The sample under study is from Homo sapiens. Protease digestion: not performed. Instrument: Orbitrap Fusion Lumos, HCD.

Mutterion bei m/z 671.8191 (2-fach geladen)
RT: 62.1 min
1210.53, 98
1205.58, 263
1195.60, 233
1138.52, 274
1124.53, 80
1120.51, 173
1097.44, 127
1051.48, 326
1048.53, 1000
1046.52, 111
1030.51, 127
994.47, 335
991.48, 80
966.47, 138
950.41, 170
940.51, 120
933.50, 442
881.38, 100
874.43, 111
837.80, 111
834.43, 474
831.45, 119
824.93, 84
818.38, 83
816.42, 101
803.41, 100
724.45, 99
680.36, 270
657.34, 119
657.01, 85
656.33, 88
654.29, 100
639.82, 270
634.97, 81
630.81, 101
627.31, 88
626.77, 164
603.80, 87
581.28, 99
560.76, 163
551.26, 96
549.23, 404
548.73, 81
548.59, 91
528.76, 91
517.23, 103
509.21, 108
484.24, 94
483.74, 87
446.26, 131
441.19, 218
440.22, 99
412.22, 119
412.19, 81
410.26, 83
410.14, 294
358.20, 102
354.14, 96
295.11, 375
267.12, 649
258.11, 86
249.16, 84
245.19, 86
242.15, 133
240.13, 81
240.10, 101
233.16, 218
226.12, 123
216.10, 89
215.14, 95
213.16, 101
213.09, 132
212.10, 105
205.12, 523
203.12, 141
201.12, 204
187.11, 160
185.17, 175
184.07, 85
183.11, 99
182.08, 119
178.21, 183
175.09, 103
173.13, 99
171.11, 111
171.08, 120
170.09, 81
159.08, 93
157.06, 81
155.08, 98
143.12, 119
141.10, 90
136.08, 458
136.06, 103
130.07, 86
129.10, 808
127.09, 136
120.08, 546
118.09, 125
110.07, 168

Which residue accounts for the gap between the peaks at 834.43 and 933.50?
The interval measures 99.07 and matches valine (V), residue mass 99.07.

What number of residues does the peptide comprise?
Residue count: 12.

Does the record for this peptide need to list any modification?
Yes (oxidation on M1).

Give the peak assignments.
118.09 (y1); 205.12 (y2); 834.43 (y8); 933.50 (y9); 1048.53 (y10); 1195.60 (y11); 295.11 (b2); 410.14 (b3); 509.21 (b4); 881.38 (b7); 441.19 (b7 2+); 994.47 (b8); 1051.48 (b9); 1138.52 (b10); 187.11 (y2-H2O); 816.42 (y8-H2O); 1030.51 (y10-H2O); 1120.51 (b10-H2O); 560.76 (b10-H2O 2+); 267.12 (a2); 966.47 (a8); 639.82 (p-CH4SO 2+); 120.08 (immonium F)

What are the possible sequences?
M[+15.9949]FDVSRELGSSV
Chance of being right: 99%

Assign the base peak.
m/z: 1048.53 | Ion: y10 | Description: the last 10 residues (DVSRELGSSV), charge 1+